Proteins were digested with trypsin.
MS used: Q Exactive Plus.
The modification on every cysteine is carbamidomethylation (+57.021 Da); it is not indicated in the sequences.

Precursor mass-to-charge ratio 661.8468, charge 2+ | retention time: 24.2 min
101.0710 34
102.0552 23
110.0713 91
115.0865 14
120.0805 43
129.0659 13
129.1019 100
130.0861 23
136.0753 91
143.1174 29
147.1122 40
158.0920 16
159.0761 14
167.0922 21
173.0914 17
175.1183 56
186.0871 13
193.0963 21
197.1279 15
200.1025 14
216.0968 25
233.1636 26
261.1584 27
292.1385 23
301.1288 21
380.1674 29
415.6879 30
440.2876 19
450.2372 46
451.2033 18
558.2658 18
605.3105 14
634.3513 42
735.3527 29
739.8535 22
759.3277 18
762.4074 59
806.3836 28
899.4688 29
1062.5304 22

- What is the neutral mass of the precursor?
  (m/z − 1.00728) × 2 = 1321.679 Da.

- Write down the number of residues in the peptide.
  11 residues long.

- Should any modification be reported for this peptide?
  None.

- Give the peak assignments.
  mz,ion
175.1183,y1 +R
634.3513,y6
762.4074,y7 +Q
899.4688,y8 +H
450.2372,y8++
1062.5304,y9 +Y
261.1584,b2 +IF
158.0920,y1-NH3
233.1636,a2
173.0914,internal AT
200.1025,internal QA
301.1288,internal YH
101.0710,Imm-Q
110.0713,Imm-H
120.0805,Imm-F
136.0753,Imm-Y

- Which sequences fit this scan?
  IFYHQATLSSR
Posterior probability: 0.99